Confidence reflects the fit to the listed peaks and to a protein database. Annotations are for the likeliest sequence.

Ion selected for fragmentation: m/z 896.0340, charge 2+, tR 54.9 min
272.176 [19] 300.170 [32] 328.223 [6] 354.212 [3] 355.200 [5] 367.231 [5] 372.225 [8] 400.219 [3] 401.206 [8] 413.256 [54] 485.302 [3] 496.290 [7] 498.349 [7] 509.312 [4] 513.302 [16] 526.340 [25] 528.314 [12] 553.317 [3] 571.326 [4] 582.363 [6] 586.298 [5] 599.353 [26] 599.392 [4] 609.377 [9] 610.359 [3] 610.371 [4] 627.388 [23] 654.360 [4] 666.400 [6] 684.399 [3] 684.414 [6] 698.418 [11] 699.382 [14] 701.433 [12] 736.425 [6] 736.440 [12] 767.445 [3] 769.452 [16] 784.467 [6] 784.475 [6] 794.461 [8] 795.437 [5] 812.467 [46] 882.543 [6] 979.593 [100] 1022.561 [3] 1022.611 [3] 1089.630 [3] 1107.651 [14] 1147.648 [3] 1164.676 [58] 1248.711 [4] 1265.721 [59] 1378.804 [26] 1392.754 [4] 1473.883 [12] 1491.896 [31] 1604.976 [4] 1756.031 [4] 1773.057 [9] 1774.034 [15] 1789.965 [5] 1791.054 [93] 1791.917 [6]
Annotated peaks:
272.176 → a2
300.170 → b2
328.223 → internal LLT
354.212 → y3-H2O
355.200 → y3-NH3
372.225 → y3
400.219 → internal LTGQ
413.256 → b3
509.312 → internal PIAVAG
526.340 → b4
528.314 → y5
599.353 → y6
599.392 → a5
609.377 → b5-H2O
627.388 → b5
666.400 → b6-H2O
684.414 → b6
698.418 → y7
769.452 → y8
784.475 → a7
794.461 → b7-H2O
795.437 → b7-NH3
812.467 → b7
882.543 → y9
979.593 → y10
1022.611 → b9
1107.651 → y11
1147.648 → y12-NH3
1164.676 → y12
1248.711 → y13-NH3
1265.721 → y13
1378.804 → y14
1473.883 → y15-H2O
1491.896 → y15
1604.976 → y16
1791.054 → p
Peptide call: WILLTGQPIAVAGVQPK
Conf.: 0.99
Modified residues: none; Molecular formula: C85H139N21O21; Calculated mass: 1790.0454 Da; Mass error: +4.5 ppm; Matched intensity: 81%

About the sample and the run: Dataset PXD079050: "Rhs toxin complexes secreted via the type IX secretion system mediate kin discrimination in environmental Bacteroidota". The sample was sourced from Chryseobacterium nematophagum. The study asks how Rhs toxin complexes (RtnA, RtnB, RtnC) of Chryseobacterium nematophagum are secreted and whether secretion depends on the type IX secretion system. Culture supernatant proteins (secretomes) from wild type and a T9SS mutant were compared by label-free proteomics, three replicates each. Sample details: material: culture supernatant (secreted proteins); time: overnight culture; extract: TCA precipitation. The enzyme used for digestion was trypsin. Run on timsTOF HT.